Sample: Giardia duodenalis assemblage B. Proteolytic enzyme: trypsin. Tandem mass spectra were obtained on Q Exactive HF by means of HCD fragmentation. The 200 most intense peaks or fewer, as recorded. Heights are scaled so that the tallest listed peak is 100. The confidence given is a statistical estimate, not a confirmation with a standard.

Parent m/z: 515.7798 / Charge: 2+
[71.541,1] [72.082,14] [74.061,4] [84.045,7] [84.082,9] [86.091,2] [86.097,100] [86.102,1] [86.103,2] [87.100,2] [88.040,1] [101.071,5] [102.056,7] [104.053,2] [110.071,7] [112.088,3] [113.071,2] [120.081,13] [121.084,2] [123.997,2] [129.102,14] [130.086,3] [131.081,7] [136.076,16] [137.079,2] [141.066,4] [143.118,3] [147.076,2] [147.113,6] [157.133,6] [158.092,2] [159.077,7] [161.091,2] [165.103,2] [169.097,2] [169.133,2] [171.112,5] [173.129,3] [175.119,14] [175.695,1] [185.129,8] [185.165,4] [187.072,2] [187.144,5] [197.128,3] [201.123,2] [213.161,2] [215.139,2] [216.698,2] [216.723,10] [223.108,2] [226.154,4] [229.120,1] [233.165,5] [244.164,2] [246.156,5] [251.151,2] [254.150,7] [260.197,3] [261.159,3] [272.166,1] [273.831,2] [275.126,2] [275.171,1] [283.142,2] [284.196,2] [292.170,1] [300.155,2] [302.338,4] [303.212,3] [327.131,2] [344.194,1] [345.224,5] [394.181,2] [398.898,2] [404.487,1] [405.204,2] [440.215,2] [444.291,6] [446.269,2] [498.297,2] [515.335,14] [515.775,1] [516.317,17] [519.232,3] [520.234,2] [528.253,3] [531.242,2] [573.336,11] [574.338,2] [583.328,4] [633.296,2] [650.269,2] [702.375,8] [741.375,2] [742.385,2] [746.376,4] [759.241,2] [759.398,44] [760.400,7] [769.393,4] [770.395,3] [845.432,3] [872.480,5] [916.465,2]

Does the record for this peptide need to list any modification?
No, none.

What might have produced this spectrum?
GTIGEEVVAR
Chance of being right: 99%

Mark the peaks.
- y1+, 175.12
- y2+, 246.16
- y3+, 345.22
- y4+, 444.29
- y5+, 573.34
- y6+, 702.38
- y7+, 759.40
- y8+, 872.48
- b2+, 159.08
- y1-NH3+, 158.09
- b2-H2O+, 141.07
- b3-H2O+, 254.15
- b5-H2O+, 440.22
- a2+, 131.08
- a3+, 244.16
- IG-CO internal, 143.12
- IG internal, 171.11
- GE internal, 187.07
- TI-CO internal, 187.14
- TI-H2O internal, 197.13
- TI internal, 215.14
- IGE internal, 300.16
- immonium V, 72.08
- immonium T, 74.06
- immonium E-H2O, 84.05
- immonium L/I, 86.10
- immonium E, 102.06
- immonium R-NH3, 112.09
- immonium L/I 13C, 87.10
- y5+ 13C, 574.34
- y7+ 13C, 760.40